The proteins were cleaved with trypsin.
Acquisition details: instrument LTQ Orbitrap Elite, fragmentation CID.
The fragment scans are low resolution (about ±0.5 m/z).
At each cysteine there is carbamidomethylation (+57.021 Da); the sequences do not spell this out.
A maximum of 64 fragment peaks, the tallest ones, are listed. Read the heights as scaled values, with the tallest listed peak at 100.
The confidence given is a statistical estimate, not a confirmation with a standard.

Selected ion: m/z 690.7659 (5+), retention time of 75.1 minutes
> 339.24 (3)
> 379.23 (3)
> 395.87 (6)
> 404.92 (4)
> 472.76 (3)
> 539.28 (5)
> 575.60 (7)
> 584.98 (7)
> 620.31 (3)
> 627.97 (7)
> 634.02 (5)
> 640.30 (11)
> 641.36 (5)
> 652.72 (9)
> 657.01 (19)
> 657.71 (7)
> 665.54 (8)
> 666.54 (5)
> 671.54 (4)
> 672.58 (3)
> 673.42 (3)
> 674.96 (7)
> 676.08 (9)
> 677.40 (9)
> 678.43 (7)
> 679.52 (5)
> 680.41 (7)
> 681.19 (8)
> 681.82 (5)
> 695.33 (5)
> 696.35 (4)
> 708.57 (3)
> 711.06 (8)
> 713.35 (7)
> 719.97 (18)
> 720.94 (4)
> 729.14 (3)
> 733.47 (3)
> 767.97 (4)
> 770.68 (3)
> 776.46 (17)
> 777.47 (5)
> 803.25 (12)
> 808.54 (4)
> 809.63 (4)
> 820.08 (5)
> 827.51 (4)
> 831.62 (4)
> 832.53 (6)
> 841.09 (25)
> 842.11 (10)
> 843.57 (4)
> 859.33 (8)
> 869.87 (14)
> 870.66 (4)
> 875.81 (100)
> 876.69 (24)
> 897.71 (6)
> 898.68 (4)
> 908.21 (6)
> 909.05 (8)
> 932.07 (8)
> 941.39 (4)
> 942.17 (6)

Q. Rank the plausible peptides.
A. QLLEQTLPAIKHGNILEIAQRENEATCFGR
Confidence: confident
Other candidates: none close

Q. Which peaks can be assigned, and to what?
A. 379.23 [y3] | 539.28 [y4] | 640.30 [y5] | 641.36 [y5 isotope] | 713.35 [b6] | 719.97 [y12++] | 776.46 [y13++] | 841.09 [y14++] | 875.81 [y23+++]